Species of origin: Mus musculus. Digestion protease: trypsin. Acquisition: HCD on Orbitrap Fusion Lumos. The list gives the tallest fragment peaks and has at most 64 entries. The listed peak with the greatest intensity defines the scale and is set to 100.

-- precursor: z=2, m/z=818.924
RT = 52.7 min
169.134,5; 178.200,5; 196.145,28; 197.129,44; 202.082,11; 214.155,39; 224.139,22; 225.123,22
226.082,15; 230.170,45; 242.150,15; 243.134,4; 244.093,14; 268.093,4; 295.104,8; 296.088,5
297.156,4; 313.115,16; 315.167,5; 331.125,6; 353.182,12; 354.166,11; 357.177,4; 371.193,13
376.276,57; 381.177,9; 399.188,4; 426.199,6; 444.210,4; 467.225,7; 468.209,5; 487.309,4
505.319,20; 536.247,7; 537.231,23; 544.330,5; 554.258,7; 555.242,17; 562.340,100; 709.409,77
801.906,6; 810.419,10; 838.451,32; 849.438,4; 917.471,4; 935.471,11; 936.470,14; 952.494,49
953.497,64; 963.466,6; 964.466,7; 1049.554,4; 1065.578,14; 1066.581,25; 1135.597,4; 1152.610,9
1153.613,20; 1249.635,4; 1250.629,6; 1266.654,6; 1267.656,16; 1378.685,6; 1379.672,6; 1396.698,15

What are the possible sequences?
QLENSLNEFGEK[TMT6plex], near certain

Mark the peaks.
202.082 → NS internal
214.155 → a2
224.139 → b2-H2O
225.123 → b2-NH3
226.082 → EN-H2O internal
230.170 → whole tag
242.150 → b2
243.134 → LE internal
244.093 → EN internal
297.156 → NSL-H2O internal
313.115 → ENS-H2O internal
315.167 → NSL internal
331.125 → ENS internal
353.182 → b3-H2O
354.166 → b3-NH3
357.177 → LEN internal
371.193 → b3
376.276 → y1
444.210 → LENS internal
467.225 → b4-H2O
468.209 → b4-NH3
487.309 → y2-H2O
505.319 → y2
544.330 → y3-H2O
554.258 → b5-H2O
555.242 → b5-NH3
562.340 → y3
709.409 → y4
838.451 → y5
935.471 → y6-NH3
952.494 → y6
1065.578 → y7
1152.610 → y8
1249.635 → y9-NH3
1266.654 → y9